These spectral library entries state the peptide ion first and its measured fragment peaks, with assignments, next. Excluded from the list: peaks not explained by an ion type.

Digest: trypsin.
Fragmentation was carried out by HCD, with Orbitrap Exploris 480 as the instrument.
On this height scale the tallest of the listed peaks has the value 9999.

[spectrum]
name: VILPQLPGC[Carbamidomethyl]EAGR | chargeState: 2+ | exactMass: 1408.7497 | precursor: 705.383
101.071 [1296] = imm(Q)
175.119 [305] = y1
183.149 [406] = internal LP-CO
185.164 [3371] = a2
198.123 [372] = internal PQ-CO
199.180 [448] = internal IL-CO
211.144 [324] = internal LP
213.159 [6440] = b2
226.118 [3811] = internal PQ
227.175 [346] = internal IL
326.243 [715] = b3
339.202 [3071] = internal LPQ
373.665 [386] = y7++
430.207 [287] = y8++
452.286 [542] = internal ILPQ
534.248 [547] = y10-NH3++
542.763 [6879] = y10++
551.354 [381] = b5
599.305 [1897] = y11++
649.268 [377] = y6
664.443 [320] = b6
696.871 [490] = parent-NH3++
746.323 [9999] = y7
859.407 [2751] = y8
987.467 [928] = y9
1084.519 [9130] = y10
1197.603 [1013] = y11
Estimated confidence: secure

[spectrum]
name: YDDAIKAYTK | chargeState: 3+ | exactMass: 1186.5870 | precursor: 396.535
129.102 [4951] = y1-H2O
130.086 [1835] = y1-NH3
136.075 [9999] = imm(Y)
147.113 [3559] = y1
302.097 [917] = internal DDA
455.255 [1340] = y8++
482.258 [981] = y4
512.769 [2842] = y9++
610.357 [1418] = y5
723.442 [716] = y6
Estimated confidence: secure

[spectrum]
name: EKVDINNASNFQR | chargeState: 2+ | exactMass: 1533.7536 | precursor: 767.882
175.119 [1968] = y1
215.102 [246] = internal VD
240.134 [9121] = b2-H2O
258.144 [2248] = b2
286.150 [239] = y2-NH3
303.176 [946] = y2
328.185 [284] = internal VDI
339.202 [1719] = b3-H2O
357.213 [4706] = b3
450.244 [844] = y3
454.230 [1949] = b4-H2O
472.239 [2051] = b4
557.332 [648] = a5
564.289 [966] = y4
567.314 [1184] = b5-H2O
585.324 [1135] = b5
651.320 [3383] = y5
681.358 [328] = b6-H2O
682.346 [298] = b6-NH3
694.842 [279] = y12-NH3++
699.365 [336] = b6
703.361 [1872] = y12++
722.358 [2933] = y6
758.878 [4491] = parent-H2O++
759.376 [6860] = parent-NH3++
813.409 [271] = b7
836.398 [3691] = y7
884.440 [316] = b8
933.418 [777] = y8-NH3
950.443 [9999] = y8
1046.505 [306] = y9-NH3
1063.527 [4119] = y9
1161.528 [795] = y10-NH3
1178.554 [9046] = y10
1260.592 [423] = y11-NH3
1277.621 [6645] = y11
1360.647 [263] = b12
Estimated confidence: secure

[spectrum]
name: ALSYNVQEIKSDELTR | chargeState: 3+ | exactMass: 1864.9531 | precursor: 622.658
101.071 [321] = imm(Q)
102.055 [300] = imm(E)
136.075 [1546] = imm(Y)
157.133 [9999] = a2
175.119 [640] = y1
185.128 [3444] = b2
186.123 [596] = y3-H2O++
201.123 [409] = internal LS
215.139 [438] = internal LT
223.107 [1628] = internal SY-CO
228.134 [317] = internal VQ
243.133 [303] = internal EI
251.102 [691] = internal SY
254.150 [372] = b3-H2O
258.109 [349] = internal QE
272.159 [612] = b3
278.113 [419] = internal YN
365.145 [1237] = internal SYN
464.213 [651] = internal SYNV
518.292 [771] = y4
600.813 [562] = y10-H2O++
601.309 [910] = y10-NH3++
609.819 [919] = y10++
616.655 [282] = parent-H2O+++
633.321 [409] = y5
659.354 [1398] = y11++
707.862 [442] = y12-NH3++
716.374 [3139] = y12++
720.351 [2282] = y6
789.389 [297] = y13-NH3++
797.906 [2286] = y13++
832.416 [658] = y14-H2O++
832.912 [776] = y14-NH3++
841.422 [9936] = y14++
848.445 [2055] = y7
897.963 [315] = y15++
961.530 [1424] = y8
1090.572 [1661] = y9
1201.610 [468] = y10-NH3
1218.631 [1982] = y10
1317.697 [367] = y11
Estimated confidence: secure